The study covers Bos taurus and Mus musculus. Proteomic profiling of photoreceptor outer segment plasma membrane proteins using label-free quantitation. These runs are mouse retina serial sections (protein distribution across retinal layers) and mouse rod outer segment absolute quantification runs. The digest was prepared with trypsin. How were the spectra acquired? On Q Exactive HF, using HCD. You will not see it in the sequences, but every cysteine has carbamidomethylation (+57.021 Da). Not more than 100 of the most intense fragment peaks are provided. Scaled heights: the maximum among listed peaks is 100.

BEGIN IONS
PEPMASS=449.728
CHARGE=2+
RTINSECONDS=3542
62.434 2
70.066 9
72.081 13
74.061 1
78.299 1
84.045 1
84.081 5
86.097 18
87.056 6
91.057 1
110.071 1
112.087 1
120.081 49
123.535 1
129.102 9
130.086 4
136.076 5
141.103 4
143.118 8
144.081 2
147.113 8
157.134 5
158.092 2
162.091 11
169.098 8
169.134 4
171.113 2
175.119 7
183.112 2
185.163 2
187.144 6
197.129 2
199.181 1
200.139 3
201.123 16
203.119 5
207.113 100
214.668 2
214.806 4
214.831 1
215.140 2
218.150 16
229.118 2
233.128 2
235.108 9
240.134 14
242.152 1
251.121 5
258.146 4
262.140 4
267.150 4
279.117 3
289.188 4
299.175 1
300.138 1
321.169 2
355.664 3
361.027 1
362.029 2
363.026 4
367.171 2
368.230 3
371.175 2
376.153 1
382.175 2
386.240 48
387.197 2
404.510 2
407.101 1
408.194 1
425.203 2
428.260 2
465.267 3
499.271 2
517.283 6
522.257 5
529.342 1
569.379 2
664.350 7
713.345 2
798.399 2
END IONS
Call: SFFMPAAK (confidence 99%)
Modified residues: none
Cleavages seen: 6 of 7
Specificity: one end was not made by the enzyme
Residues whose order the peaks leave open: S1-F2
Matched peaks: P immonium (70.066), K-NH3 immonium (84.081), F immonium (120.081), y1-H2O (129.102), y1-NH3 (130.086), int PA-CO (141.103), y1 (147.113), int PA (169.098), y2-H2O (200.139), y2-NH3 (201.123), a2 (207.113), y2 (218.150), b2 (235.108), int PAA (240.134), int FM-CO (251.121), int FM (279.117), y3 (289.188), int MPA (300.138), y4-H2O (368.230), int MPAA (371.175), b3 (382.175), y4 (386.240), y5 (517.283), y6 (664.350)